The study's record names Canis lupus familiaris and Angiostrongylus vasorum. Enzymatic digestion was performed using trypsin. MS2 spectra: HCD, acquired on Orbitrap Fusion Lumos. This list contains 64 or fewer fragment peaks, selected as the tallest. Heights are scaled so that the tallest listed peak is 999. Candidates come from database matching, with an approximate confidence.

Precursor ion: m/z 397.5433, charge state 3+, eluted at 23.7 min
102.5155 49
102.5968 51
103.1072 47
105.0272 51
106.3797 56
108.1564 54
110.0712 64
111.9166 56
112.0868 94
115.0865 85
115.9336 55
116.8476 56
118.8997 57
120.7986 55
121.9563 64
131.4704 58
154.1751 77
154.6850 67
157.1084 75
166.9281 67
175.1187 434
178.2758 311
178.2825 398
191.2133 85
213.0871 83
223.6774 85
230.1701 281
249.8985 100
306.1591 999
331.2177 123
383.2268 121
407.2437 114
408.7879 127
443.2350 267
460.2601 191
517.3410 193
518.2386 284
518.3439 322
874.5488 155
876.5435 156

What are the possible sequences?
[TMT6plex]-TEGRPDMR
Reliability: 98%

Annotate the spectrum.
175.1187 y1, 306.1591 y2, 518.2386 y4, 331.2177 b1, 460.2601 b2, 443.2350 b6++, 157.1084 y1-H2O, 112.0868 imm R-NH3, 230.1701 whole tag

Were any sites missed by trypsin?
None.

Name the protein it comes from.
Apolipoprotein M (APOM, A0A8C0MAQ8, Canis lupus), residues 113 to 120; the same sequence is also encoded elsewhere (other genes: 1).

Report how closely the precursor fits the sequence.
Error +0.4 ppm vs. calculated m/z 397.5432.